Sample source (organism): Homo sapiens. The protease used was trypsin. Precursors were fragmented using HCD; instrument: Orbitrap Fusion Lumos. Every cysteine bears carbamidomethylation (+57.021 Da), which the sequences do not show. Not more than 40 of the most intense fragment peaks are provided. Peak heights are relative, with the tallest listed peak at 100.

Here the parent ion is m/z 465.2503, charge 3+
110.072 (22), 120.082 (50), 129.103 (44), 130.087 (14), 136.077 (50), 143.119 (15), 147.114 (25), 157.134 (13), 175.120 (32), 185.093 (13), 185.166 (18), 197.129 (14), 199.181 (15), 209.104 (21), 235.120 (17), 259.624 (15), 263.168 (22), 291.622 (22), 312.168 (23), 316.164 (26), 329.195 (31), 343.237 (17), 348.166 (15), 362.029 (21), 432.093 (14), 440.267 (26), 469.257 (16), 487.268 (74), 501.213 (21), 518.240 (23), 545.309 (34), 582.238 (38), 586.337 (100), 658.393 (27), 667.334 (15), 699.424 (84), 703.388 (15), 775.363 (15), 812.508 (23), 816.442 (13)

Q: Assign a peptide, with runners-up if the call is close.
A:
1. M(ox)EAPHIIVGTPGR - 0.98

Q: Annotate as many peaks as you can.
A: 110.072: imm H | 175.120: y(1)+ | 235.120: internal PH | 291.622: b(5)++ | 312.168: y(3)-NH3+ | 329.195: y(3)+ | 348.166: b(6)++ | 469.257: y(5)-H2O+ | 487.268: y(5)+ | 518.240: b(5)-CH4SO+ | 582.238: b(5)+ | 586.337: y(6)+ | 699.424: y(7)+ | 812.508: y(8)+

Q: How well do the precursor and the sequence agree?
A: We calculate m/z 465.2467, so the error is +7.7 ppm.